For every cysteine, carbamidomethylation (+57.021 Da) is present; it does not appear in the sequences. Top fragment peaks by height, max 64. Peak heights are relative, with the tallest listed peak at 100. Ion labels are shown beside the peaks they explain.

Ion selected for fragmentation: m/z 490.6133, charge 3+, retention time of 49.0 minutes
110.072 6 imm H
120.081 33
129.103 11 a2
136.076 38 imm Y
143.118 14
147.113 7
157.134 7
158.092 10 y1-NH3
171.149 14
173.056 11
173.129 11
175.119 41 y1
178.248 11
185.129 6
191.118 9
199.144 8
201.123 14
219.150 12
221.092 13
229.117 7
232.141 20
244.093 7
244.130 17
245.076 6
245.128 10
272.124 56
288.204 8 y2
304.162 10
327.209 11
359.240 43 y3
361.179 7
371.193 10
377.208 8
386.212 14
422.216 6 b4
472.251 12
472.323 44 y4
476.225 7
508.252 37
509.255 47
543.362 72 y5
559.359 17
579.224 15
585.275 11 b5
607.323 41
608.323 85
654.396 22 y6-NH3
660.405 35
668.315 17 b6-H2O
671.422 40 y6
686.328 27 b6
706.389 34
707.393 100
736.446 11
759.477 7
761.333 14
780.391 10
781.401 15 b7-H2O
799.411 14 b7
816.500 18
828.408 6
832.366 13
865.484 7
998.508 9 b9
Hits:
  VGQHYTIQAIAIR | 99%
PTMs: none; Molecular formula: C66H108N20O18; Calculated mass: 1468.8150 Da; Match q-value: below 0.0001; Organism: Moorella thermoacetica; Neutral mass: 1468.818 Da; Residues the ladder does not order: V1-H4
Another precursor seems to contribute: DGVVVFEGR (2+, m/z 489.26): 173.056 b2, 232.141 y2, 272.124 b3, 371.193 b4, 508.252 y4, 607.323 y5, 706.389 y6

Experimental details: Source organism: Moorella thermoacetica ATCC 39073. Conditions of this sample: strain: ATCC 39073. The peptides result from digestion with trypsin. Peptides were fragmented with HCD and the spectra were recorded on Orbitrap Fusion Lumos.